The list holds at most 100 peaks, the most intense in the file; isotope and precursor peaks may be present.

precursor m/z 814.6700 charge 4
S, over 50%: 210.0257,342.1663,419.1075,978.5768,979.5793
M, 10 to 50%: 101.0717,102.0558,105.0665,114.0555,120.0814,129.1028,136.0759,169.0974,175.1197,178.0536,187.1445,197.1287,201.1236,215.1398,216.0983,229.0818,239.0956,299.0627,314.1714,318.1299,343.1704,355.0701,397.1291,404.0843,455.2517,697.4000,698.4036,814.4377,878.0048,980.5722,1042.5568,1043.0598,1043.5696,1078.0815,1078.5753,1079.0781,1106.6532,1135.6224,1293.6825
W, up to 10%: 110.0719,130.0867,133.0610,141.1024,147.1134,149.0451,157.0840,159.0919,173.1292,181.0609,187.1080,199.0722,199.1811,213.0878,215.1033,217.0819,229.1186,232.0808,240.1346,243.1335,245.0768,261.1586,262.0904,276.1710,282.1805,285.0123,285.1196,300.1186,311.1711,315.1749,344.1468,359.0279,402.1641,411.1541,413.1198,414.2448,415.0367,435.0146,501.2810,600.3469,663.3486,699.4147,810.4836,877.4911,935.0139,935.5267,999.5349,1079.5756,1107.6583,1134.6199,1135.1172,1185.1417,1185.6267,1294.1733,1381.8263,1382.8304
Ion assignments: 175.1197 = y1 +R | 414.2448 = y4 +PAA | 501.2810 = y5 +S | 600.3469 = y6 +V | 697.4000 = y7 +P | 810.4836 = y8 +L | 978.5768 = y10 +PA | 1106.6532 = y11 +K | 1381.8263 = y13 +FK | 877.4911 = y17^2 | 935.0139 = y18^2 +D | 1042.5568 = y20^2 +SQ | 1078.0815 = y21^2 +A | 1134.6199 = y22^2 +L | 1185.1417 = y23^2 +T | 240.1346 = internal-PAA | 282.1805 = internal-PAL | 300.1186 = internal-SET-H2O | 318.1299 = internal-SET | 402.1641 = internal-ASQD | 101.0717 = Imm-Q | 102.0558 = Imm-E | 120.0814 = Imm-F | 698.4036 = y7 M+1 | 979.5793 = y10 M+1 | 1043.0598 = y20^2 M+1 | 1043.5696 = y20^2 M+2 | 1078.5753 = y21^2 M+1 | 1079.0781 = y21^2 M+2 | 1079.5756 = y21^2 M+3 | 1107.6583 = y11 M+1 | 1135.1172 = y22^2 M+1 | 1135.6224 = y22^2 M+2 | 1382.8304 = y13 M+1
Best candidate: [Carbamyl]-ADILSQSETLASQDLSGDFKKPALPVSPAAR
Conf.: 90%
Modifications: carbamylation on the N-terminus; Formula: C141H231N39O49; Monoisotopic mass: 3254.6783 Da; Precursor error: -8.4 ppm; Bond coverage: 15 of 30; Protein: Kanadaptin (SLC4A1AP, Q9BWU0); Residues the ladder does not order: A1-E8, S12-Q13, L15-D18, F19-K20, P22-A23, P28-A30

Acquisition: This sample is of Homo sapiens origin. Experimental condition: material: peripheral blood mononuclear cells; treatment: untreated control; extract: cytoplasmic proteins; method: LC-MS/MS, Q Exactive. The digest was prepared with trypsin. Fragmentation was carried out by HCD.